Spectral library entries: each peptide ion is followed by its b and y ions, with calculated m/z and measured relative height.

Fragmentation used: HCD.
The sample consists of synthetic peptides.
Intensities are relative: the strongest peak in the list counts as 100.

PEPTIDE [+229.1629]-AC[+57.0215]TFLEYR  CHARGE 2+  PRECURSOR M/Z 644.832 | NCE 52
175.119 100 y1
301.207 50 b1
338.182 66 y2
461.238 70 b2
467.225 3 y3
562.286 67 b3
580.309 2 y4
709.354 23 b4
727.377 3 y5
822.438 3 b5

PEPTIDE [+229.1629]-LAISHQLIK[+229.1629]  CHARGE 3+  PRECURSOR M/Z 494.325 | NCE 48
343.254 46 b1
376.276 57 y1
414.291 100 b2
440.266 3 b6^2
489.360 34 y2
527.375 59 b3
602.444 17 y3
614.407 54 b4
730.502 4 y4
751.466 3 b5

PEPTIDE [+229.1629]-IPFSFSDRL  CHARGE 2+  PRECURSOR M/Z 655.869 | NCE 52
132.102 3 y1
288.203 64 y2
343.254 100 b1
403.230 4 y3
440.307 7 b2
490.262 3 y4
587.375 12 b3
637.330 2 y5
674.407 7 b4
724.362 3 y6
871.431 3 y7
968.484 5 y8

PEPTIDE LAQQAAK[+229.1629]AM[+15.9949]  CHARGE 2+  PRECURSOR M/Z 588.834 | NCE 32
166.053 53 y1
185.128 27 b2
237.090 30 y2
313.187 30 b3
432.744 8 y6^2
441.246 13 b4
470.793 8 b7^2
512.283 14 b5
594.348 54 y3
665.385 93 y4
736.422 100 y5
864.481 61 y6
940.578 15 b7

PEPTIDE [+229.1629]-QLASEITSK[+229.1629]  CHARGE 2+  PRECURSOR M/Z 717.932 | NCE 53
358.229 100 b1
376.276 8 y1
463.308 6 y2
471.313 24 b2
542.350 14 b3
564.355 3 y3
629.382 7 b4
758.425 4 b5

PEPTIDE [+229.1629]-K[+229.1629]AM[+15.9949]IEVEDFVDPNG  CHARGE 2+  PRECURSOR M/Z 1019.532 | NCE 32
190.082 14 y2
287.135 87 y3
402.162 23 y4
587.428 17 b1
638.373 16 b7^2
658.465 6 b2
695.886 100 b8^2
769.420 44 b9^2
805.501 4 b3
818.955 14 b10^2
876.468 63 b11^2
918.585 3 b4
1047.627 7 b5
1146.696 4 b6
1275.738 4 b7
1390.765 8 b8
1537.834 6 b9
1636.902 4 b10
1751.929 4 b11

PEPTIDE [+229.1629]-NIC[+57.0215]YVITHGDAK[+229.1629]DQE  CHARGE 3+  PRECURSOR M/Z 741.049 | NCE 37
148.060 2 y1
344.213 16 b1
457.297 23 b2
564.778 35 y8^2
615.302 11 y9^2
617.328 60 b3
644.339 4 b9^2
701.853 9 b10^2
737.372 5 b11^2
748.404 13 y4
780.391 100 b4
819.441 36 y5
879.460 92 b5
934.468 18 y6
991.489 87 y7
1093.591 26 b7
1128.548 27 y8
1229.596 21 y9
1342.680 7 y10
1441.748 2 y11

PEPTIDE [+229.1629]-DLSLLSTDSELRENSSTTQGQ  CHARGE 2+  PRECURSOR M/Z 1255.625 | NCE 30
147.076 8 y1
204.098 5 y2
332.156 9 y3
345.197 93 b1
433.204 11 y4
458.281 50 b2
534.252 5 y5
545.313 49 b3
621.284 5 y6
658.397 73 b4
708.316 5 y7
771.481 86 b5
780.428 8 b12^2
822.359 5 y8
844.949 11 b13^2
858.513 30 b6
901.970 10 b14^2
945.486 10 b15^2
959.561 8 b7
989.002 12 b16^2
1039.526 18 b17^2
1074.588 100 b8
1090.050 30 b18^2
1107.503 12 y10
1154.079 76 b19^2
1161.620 7 b9
1182.590 72 b20^2
1220.587 28 y11
1290.663 22 b10
1349.629 4 y12
1403.747 7 b11
1436.661 65 y13
1551.688 10 y14
1559.848 5 b12
1652.736 11 y15
1739.768 26 y16
1802.933 4 b14
1852.852 14 y17

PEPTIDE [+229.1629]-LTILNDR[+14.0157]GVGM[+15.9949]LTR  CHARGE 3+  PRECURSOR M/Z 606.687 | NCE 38
175.119 100 y1
276.167 13 y2
343.254 35 b1
389.251 17 y3
444.302 32 b2
460.261 26 y8^2
517.774 3 y9^2
535.332 16 b7^2
557.386 59 b3
563.843 6 b8^2
593.308 15 y5
613.377 7 b9^2
641.888 36 b10^2
670.470 27 b4
715.405 21 b11^2
738.404 7 y13^2
749.397 14 y7
771.947 7 b12^2
784.513 10 b5
822.471 7 b13^2
899.540 43 b6

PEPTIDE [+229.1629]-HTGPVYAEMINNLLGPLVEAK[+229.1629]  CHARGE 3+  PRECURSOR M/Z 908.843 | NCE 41
263.153 3 b3^2
311.679 4 b4^2
361.213 45 b5^2
367.229 21 b1
376.276 34 y1
442.745 56 b6^2
447.313 45 y2
468.277 13 b2
478.264 56 b7^2
525.298 20 b3
542.785 100 b8^2
576.355 48 y3
608.305 19 b9^2
622.351 2 b4
664.847 2 b10^2
675.424 24 y4
721.419 30 b5
721.869 5 b11^2
778.890 1 b12^2
788.508 5 y5
835.432 1 b13^2
884.483 18 b6
885.561 20 y6
942.582 29 y7
955.520 10 b7
1055.666 10 y8
1084.562 20 b8
1168.750 1 y9
1215.603 10 b9
1282.793 1 y10
1328.687 2 b10
1442.730 1 b11

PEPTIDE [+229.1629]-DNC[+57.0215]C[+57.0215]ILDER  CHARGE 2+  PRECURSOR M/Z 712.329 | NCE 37
175.119 31 y1
304.162 100 y2
345.197 12 b1
419.188 3 y3
459.240 5 b2
532.273 2 y4
619.271 6 b3
645.357 1 y5
779.301 14 b4
805.387 1 y6
892.385 8 b5
965.418 1 y7
1005.469 3 b6
1079.461 6 y8
1120.496 14 b7
1249.539 2 b8

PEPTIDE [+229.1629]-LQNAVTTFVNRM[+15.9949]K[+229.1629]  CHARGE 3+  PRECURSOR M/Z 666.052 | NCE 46
343.254 91 b1
376.276 100 y1
471.313 55 b2
523.311 2 y2
585.356 79 b3
656.393 87 b4
706.400 2 y10^2
737.422 4 b11^2
755.461 39 b5
856.509 15 b6
957.557 11 b7
1104.625 7 b8
1203.693 4 b9
1317.736 3 b10

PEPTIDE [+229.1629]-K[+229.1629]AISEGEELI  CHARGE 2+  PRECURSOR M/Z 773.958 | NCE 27
132.102 1 y1
245.186 5 y2
494.316 10 b5^2
522.826 2 b6^2
587.348 16 b7^2
587.428 1 b1
651.869 89 b8^2
658.465 1 b2
708.411 100 b9^2
771.549 4 b3
776.367 1 y7
858.581 1 b4
987.624 1 b5
1173.688 2 b7
1302.731 2 b8

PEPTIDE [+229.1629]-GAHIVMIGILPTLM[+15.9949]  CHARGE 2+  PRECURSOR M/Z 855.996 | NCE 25
166.053 3 y1
279.137 11 y2
477.238 100 y4
504.797 26 b8^2
561.339 30 b9^2
590.322 17 y5
608.372 4 b4
617.881 22 b10^2
707.440 4 b5
716.931 7 b12^2
838.481 4 b6
951.565 14 b7
1008.586 8 b8
1121.670 26 b9
1234.754 67 b10